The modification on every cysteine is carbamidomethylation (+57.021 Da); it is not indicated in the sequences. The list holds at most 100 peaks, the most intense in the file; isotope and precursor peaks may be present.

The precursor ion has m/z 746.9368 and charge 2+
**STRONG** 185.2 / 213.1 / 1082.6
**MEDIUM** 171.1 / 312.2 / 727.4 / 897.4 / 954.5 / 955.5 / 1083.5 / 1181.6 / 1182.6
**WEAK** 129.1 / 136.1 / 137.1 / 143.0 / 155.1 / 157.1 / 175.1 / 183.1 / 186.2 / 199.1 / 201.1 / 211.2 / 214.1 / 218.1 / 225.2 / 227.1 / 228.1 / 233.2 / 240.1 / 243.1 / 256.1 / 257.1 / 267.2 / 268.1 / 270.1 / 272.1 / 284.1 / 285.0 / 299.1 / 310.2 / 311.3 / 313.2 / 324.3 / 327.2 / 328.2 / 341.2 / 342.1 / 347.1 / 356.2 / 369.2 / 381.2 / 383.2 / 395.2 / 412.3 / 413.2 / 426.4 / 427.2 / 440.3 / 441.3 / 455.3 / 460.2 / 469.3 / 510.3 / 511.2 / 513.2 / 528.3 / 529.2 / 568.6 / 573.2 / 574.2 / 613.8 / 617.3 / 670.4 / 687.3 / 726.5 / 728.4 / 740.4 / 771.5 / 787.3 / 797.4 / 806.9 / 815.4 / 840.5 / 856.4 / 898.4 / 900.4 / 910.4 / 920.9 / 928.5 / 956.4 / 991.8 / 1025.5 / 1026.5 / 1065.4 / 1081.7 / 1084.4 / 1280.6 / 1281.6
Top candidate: VLVVGAGGIGCELLK(+8.01)
Chance of being right: 99%
Mods: a heavy SILAC label on K15; Elemental formula: C60[13C]6H117N15[15N]2O19S; Calculated mass: 1491.8574 Da; Error: +1.1 ppm; Explained intensity: 61%; Bonds covered: 12 of 14; Species: Homo sapiens; Residues whose order the peaks leave open: V1-L2
Matched peaks: y1-H2O (137.1) | y1 (155.1) | a2 (185.2) | b2 (213.1) | a3 (284.1) | b3 (312.2) | y3 (381.2) | a4 (383.2) | a5 (440.3) | y4 (510.3) | y5 (670.4) | y6 (727.4) | y6 13C (728.4) | y7 (840.5) | y8 (897.4) | y8 13C (898.4) | y9 (954.5) | y9 13C (955.5) | y10 (1025.5) | y10 13C (1026.5) | y11 (1082.6) | y11 13C (1083.5) | y12 (1181.6) | y12 13C (1182.6) | y13 (1280.6) | y13 13C (1281.6)

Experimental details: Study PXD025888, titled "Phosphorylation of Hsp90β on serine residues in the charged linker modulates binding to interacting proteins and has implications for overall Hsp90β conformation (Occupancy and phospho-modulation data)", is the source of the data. Sample from Homo sapiens. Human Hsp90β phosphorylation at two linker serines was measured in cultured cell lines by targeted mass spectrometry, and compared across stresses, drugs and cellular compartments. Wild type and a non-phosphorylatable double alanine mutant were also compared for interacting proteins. Instrument used: Orbitrap Fusion. Fragments were measured at unit resolution, so match them within 0.5 m/z.